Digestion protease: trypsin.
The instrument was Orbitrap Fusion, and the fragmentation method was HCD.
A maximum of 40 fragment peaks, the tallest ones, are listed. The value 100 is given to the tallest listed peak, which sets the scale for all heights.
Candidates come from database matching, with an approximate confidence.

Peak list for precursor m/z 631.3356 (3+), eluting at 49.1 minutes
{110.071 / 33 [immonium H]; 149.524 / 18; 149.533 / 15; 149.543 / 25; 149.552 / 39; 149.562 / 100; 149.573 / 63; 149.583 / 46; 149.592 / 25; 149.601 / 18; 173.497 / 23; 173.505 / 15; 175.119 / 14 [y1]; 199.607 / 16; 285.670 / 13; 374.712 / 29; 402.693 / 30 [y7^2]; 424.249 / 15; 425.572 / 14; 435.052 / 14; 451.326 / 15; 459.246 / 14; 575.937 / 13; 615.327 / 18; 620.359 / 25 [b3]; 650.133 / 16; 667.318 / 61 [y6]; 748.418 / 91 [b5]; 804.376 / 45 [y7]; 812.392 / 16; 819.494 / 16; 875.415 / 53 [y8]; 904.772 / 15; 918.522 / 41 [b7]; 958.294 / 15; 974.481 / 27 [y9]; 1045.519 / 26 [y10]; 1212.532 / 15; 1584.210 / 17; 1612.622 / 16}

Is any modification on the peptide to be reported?
Yes. Present: a TMTpro tag on the N-terminus.

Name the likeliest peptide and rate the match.
(tmtpro)-SVEAGVAVAHGTYGNR (confidence 99%)

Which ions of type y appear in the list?
y1, y6, y7, y8, y9 and y10.

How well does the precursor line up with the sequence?
Theoretical m/z 631.3364; mass error -1.2 ppm.